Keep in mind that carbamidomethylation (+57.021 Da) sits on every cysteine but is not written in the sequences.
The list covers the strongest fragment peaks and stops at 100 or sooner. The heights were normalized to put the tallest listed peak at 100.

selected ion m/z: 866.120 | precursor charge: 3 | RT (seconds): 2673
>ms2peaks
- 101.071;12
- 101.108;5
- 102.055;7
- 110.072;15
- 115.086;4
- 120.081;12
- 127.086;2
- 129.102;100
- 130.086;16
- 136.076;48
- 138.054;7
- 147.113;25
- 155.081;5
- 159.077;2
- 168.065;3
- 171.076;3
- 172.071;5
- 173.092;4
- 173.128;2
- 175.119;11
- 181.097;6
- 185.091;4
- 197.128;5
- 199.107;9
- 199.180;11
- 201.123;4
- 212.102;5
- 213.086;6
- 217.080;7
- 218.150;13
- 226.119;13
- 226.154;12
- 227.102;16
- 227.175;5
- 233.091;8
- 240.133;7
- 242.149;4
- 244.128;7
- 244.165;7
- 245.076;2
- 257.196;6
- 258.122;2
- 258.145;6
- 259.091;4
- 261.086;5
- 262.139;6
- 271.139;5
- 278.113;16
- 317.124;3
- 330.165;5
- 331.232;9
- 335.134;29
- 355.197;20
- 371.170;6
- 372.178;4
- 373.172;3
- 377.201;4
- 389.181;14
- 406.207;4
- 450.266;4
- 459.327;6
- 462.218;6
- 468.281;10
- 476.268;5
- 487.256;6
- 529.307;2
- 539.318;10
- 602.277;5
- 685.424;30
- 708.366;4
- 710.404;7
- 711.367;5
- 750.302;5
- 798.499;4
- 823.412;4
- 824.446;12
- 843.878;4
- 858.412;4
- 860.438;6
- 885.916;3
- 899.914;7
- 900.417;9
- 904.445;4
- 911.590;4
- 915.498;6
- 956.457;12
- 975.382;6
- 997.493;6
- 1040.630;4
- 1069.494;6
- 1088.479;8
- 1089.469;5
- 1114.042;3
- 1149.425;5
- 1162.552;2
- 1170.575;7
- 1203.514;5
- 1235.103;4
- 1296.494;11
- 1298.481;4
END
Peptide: KKDDDDEEIGGPKEELIPEKLAK
Estimated confidence: secure, 99%
Could also be: none close
Mods: none
Molecular formula: C112H186N28O42
Explained intensity: 44%
Bonds covered: 14 of 22
Taxon: Homo sapiens
Precursor neutral mass: 2595.338 Da
Explained peaks: 129.102 [b2 2+] | 685.424 [y6] | 147.113 [y1] | 355.197 [b3-NH3] | 130.086 [y1-NH3] | 218.150 [y2] | 956.457 [b17 2+] | 468.281 [internal IPEK] | 539.318 [internal PEKLA] | 331.232 [y3] | 900.417 [b16 2+ iso1] | 1088.479 [b9] | 244.128 [b4 2+] | 710.404 [internal PKEELI] | 1170.575 [y21 2+] | 102.055 [imm(E)] | 899.914 [b16 2+] | 487.256 [b4] | 860.438 [prec-NH3 3+] | 257.196 [b2] | 1069.494 [b19 2+] | 459.327 [y4] | 975.382 [b8] | 212.102 [internal GGP] | 101.108 [a1] | 602.277 [b5] | 798.499 [y7] | 823.412 [y22 3+] | 372.178 [internal EEI] | 201.123 [y2-NH3] | 1040.630 [y9] | 911.590 [y8]

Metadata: Origin (species): Homo sapiens. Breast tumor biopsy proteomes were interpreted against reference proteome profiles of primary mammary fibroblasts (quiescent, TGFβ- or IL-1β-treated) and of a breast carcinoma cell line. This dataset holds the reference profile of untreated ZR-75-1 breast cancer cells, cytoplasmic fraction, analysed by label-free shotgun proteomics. Sample details: strain: ZR-75-1; material: cultured breast cancer cells; health: breast carcinoma cell line; method: label-free LC-MS/MS, Q Exactive. For digestion, trypsin was used. For these spectra the fragmentation method was HCD.